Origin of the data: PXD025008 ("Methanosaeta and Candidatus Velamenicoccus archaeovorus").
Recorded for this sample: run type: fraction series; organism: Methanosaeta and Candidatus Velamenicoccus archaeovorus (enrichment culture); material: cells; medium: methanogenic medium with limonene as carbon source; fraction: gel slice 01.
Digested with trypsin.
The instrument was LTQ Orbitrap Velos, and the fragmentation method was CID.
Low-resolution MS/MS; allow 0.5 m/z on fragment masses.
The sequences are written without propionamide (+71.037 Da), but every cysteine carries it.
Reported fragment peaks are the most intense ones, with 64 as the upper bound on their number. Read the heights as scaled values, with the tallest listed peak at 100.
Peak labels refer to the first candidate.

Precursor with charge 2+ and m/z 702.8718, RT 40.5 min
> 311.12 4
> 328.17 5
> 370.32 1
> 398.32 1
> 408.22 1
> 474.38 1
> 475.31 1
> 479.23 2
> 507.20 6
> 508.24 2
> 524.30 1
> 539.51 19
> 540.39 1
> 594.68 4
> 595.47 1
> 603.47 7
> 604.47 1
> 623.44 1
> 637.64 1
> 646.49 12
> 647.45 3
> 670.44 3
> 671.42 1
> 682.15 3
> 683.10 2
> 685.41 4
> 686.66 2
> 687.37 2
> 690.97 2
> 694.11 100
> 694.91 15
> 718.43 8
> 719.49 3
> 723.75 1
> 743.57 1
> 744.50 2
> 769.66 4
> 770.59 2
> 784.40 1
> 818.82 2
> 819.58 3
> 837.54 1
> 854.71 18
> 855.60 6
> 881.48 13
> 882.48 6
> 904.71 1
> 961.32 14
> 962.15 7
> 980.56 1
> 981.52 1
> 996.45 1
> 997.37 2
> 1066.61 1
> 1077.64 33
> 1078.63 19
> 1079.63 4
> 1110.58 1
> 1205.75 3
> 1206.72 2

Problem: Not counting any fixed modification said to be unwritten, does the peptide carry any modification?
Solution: None.

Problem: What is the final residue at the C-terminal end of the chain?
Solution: Residue: lysine (K).

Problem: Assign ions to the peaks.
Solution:
- 474.38: y4
- 718.43: y6 +DE
- 881.48: y7 +Y
- 1077.64: y9 +PV
- 539.51: y9^2
- 1205.75: y10 +Q
- 328.17: b3 +QAQ
- 687.37: b6 +PVY
- 311.12: b3-17
- 507.20: b5-17
- 670.44: b6-17
- 694.11: precursor-18^2
- 508.24: b5-17 iso1
- 671.42: b6-17 iso1
- 719.49: y6 iso1
- 882.48: y7 iso1
- 1078.63: y9 iso1
- 1206.72: y10 iso1

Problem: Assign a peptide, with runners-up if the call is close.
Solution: QAQPVYDETILK (high)